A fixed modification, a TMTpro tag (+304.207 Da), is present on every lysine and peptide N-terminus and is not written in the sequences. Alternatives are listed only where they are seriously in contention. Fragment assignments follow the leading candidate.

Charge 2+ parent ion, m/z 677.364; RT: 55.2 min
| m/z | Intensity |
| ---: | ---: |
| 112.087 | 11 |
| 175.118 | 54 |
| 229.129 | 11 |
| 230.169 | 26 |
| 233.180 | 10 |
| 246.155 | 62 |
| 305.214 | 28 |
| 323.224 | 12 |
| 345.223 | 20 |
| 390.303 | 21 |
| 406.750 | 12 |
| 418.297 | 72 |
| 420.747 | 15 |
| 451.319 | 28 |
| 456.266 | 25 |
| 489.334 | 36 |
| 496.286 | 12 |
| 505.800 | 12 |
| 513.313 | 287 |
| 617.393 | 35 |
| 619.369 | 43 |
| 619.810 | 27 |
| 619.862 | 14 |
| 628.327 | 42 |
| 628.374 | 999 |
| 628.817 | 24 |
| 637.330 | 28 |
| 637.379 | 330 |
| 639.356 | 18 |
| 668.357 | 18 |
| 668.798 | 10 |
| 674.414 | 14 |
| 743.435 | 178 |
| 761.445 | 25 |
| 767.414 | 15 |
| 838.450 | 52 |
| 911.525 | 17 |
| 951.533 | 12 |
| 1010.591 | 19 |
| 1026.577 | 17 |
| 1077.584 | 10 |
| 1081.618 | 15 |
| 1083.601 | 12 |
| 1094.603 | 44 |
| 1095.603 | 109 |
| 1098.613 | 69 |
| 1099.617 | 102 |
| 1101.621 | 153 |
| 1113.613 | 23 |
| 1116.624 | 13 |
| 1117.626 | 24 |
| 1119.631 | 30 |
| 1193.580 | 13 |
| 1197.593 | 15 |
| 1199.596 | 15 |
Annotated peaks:
y1 175.12
y2 246.16
y3 345.22
y5 513.31
b1 418.30
b2 489.33
b3 617.39
b4 674.41
y2-NH3 229.13
y5-NH3 496.29
y7-H3PO4 639.36
y8-H3PO4 767.41
y9-H3PO4 838.45
b5-H3PO4 743.44
b7-H3PO4 911.53
b8-H3PO4 1010.59
a1 390.30
precursor-H3PO4 2+ 628.37
precursor-H2O 2+ 668.36
Imm-R-NH3 112.09
whole tag 305.21
Peptide candidates: {"LAQGS[Phospho]PAVAR": "very strong"}
PTMs: phosphorylation on S5 | Chemical formula: C49[13C]7H98N15[15N]2O19P | Backbone bonds with an ion: 8 of 9 | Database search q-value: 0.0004

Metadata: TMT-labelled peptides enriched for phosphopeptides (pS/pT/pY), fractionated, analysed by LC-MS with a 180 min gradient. Recorded for this sample: fraction: 1. Digestion protease: trypsin. These are HCD spectra.